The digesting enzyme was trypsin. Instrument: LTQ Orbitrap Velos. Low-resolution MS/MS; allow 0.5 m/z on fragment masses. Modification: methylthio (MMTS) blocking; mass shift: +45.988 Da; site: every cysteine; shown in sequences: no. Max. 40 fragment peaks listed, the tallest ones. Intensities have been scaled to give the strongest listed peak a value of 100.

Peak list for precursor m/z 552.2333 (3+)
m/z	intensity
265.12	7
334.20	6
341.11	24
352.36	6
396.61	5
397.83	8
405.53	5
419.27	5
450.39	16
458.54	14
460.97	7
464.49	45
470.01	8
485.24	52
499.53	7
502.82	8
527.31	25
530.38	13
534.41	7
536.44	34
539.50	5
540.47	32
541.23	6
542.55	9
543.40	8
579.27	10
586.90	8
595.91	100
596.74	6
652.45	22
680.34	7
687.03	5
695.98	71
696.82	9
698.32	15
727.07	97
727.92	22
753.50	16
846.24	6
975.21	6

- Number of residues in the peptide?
  Length: 13 residues.

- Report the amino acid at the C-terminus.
  R (arginine).

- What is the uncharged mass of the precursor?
  Neutral mass: 1653.678 Da; formula: (m/z − 1.00728) × 3.

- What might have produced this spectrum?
  * CDSIHDEETEFKR, probability 0.99

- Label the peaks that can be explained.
  y9^2 (595.91) | y11^2 (695.98) | y11^3 (464.49) | y8^2 (527.31) | y5^2 (341.11) | y10^2 (652.45) | y3 (450.39) | y12^2 (753.50) | y4 (579.27) | y9^3 (397.83) | y7^2 (470.01) | y12^3 (502.82) | y9-H2O^2 (586.90) | b2 (265.12) | y5 (680.34) | y7-H2O^2 (460.97) | b8 (975.21) | b3-H2O (334.20) | b7 (846.24) | y6^2 (405.53) | y11-H2O^2 (687.03)

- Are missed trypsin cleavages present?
  1 left uncut: after K12.

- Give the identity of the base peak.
  Peak at m/z 595.91, assigned y9^2: the last 9 residues (HDEETEFKR), charge 2+.

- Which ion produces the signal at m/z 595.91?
  m/z 595.91 is identified as y9^2, representing the last 9 residues (HDEETEFKR), charge 2+.

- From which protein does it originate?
  Cytochrome P450 YP6CM1vQ (BEMITA_LOCUS12332, B3FQ59), residues 206 to 218 (not unique: other genes encoding it, 3).